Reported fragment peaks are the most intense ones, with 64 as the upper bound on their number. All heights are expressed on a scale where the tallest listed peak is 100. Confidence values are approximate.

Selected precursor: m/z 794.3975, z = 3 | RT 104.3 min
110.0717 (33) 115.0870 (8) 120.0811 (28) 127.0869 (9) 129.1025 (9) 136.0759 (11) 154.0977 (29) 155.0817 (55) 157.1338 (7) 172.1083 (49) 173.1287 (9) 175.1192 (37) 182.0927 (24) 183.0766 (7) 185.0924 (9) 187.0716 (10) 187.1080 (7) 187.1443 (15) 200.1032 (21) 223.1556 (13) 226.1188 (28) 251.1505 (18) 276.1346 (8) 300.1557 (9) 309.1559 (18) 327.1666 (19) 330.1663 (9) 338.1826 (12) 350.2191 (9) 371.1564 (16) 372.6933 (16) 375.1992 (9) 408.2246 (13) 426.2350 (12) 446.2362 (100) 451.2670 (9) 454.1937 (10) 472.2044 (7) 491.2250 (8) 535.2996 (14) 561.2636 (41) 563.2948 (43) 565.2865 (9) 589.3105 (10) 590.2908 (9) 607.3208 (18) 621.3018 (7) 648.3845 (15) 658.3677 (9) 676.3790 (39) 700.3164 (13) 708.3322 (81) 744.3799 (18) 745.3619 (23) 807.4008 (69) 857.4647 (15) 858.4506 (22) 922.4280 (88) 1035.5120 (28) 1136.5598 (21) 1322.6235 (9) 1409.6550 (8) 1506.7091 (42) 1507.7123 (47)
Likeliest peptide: QAPQTVHLPSGETLDVFDAAER 99%
Molecular formula: C103H161N29O36; Theoretical neutral mass: 2380.1659 Da; Mass error: +2.0 ppm; Matched intensity: 79%; Neutral mass: 2380.171 Da
Peak labels: {"110.0717": "H immonium", "120.0811": "F immonium", "172.1083": "a2", "175.1192": "y1", "182.0927": "b2-H2O", "183.0766": "b2-NH3", "185.0924": "int PS", "187.0716": "int GE", "200.1032": "b2", "223.1556": "int HL-CO", "226.1188": "int PQ", "251.1505": "int HL", "309.1559": "int PQT-H2O", "327.1666": "int PQT", "330.1663": "int TLD", "338.1826": "int TVH", "350.2191": "int VHL", "371.1564": "int PSGE", "372.6933": "b7-H2O++", "375.1992": "y3", "426.2350": "int PQTV", "446.2362": "y4", "451.2670": "int TVHL", "472.2044": "int PSGET", "561.2636": "y5", "563.2948": "int PQTVH", "607.3208": "b6-H2O", "676.3790": "int PQTVHL", "708.3322": "y6", "744.3799": "b7-H2O", "745.3619": "b7-NH3", "807.4008": "y7", "857.4647": "b8-H2O", "858.4506": "b8-NH3", "922.4280": "y8", "1035.5120": "y9", "1136.5598": "y10", "1322.6235": "y12", "1409.6550": "y13", "1506.7091": "y14", "1507.7123": "y14 M+1"}

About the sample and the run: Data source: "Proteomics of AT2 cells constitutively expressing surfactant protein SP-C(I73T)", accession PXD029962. Taxon: Mus musculus. Recorded for this sample: strain: C57BL/6J; material: isolated lung alveolar type 2 cells; genotype: Sftpc I73T knock-in (I73T/CreERT). The enzyme used for digestion was trypsin. Recorded with HCD fragmentation (instrument: Q Exactive HF).